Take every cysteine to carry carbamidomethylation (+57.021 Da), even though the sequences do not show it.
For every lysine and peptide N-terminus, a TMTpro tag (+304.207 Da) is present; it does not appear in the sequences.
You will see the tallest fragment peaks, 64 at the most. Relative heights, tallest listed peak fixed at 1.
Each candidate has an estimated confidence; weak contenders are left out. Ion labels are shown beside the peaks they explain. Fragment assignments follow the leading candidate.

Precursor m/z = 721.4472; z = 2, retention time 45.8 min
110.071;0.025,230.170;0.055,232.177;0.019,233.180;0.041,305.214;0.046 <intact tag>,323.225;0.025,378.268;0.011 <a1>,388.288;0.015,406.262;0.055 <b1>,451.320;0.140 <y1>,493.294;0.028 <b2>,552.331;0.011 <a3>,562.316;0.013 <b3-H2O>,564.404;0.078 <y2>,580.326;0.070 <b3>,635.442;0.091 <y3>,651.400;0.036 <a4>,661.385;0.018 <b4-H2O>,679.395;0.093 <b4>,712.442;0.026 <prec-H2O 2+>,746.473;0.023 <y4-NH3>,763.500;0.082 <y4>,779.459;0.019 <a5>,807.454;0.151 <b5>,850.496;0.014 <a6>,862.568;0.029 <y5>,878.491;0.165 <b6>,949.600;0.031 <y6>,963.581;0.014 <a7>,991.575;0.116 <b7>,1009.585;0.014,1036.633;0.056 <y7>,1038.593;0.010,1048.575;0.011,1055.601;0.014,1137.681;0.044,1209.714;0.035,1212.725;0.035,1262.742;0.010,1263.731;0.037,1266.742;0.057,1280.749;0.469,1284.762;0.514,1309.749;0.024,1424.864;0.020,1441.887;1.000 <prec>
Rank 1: TSSVQALK
Reliability: 99%
Runners-up: none
PTMs: only the fixed ones
Elemental formula: C51[13C]14H114N12[15N]4O19
Monoisotopic mass: 1440.8797 Da
Precursor error: +0.1 ppm
Bonds covered: 7 of 7
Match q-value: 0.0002
Order taken from the database: none

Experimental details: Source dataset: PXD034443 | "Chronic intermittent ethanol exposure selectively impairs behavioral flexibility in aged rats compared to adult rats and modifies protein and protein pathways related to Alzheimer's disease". Derived from Rattus norvegicus. Experimental condition: material: hippocampus; time: aged (70 weeks old at start); tmt mix: ethanol gavage and water gavage rats; fraction: 9. The digesting enzyme was trypsin. These spectra were measured on Q Exactive HF.